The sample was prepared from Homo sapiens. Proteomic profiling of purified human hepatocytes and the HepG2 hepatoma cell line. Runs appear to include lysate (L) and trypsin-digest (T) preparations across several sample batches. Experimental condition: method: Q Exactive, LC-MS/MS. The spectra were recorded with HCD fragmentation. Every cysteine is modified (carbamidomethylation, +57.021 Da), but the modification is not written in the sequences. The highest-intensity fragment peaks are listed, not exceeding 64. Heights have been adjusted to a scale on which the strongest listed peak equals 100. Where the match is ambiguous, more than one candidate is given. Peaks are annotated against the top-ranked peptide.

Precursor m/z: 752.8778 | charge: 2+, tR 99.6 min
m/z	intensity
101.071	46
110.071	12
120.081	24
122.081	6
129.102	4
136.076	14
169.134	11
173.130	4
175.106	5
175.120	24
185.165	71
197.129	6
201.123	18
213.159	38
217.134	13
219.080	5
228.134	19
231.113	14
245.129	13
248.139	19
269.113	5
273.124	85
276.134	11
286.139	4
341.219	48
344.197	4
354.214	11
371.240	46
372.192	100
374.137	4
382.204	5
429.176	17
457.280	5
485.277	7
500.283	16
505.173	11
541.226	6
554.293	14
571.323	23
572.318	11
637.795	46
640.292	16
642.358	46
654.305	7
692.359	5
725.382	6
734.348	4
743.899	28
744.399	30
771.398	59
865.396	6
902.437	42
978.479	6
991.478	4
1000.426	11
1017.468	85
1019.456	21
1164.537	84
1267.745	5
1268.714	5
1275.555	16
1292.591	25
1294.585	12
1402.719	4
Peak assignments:
175.120: y1
371.240: y3
500.283: y4
571.323: y5
642.358: y6
771.398: y7
902.437: y8
1017.468: y9
1164.537: y10
1292.591: y11
213.159: b2
341.219: b3
734.348: b6
354.214: y3-17
554.293: y5-17
1275.555: y11-17
637.795: y11-18^2
185.165: a2
169.134: int(PV-28)
197.129: int(PV)
228.134: int(VQ)
248.139: int(QF-28)
276.134: int(QF)
101.071: immonium Q
120.081: immonium F
Call: LVQFDMEAAEPVR, probability 0.99
PTMs: none
Formula: C66H105N17O21S
Calculated mass: 1503.7392 Da
Cleavages seen: 10 of 12
Source protein: Long-chain fatty acid transport protein 5 (SLC27A5, Q9Y2P5)
Taxon: Homo sapiens
Precursor neutral mass: 1503.741 Da
Order taken from the database: L1-V2, P11-V12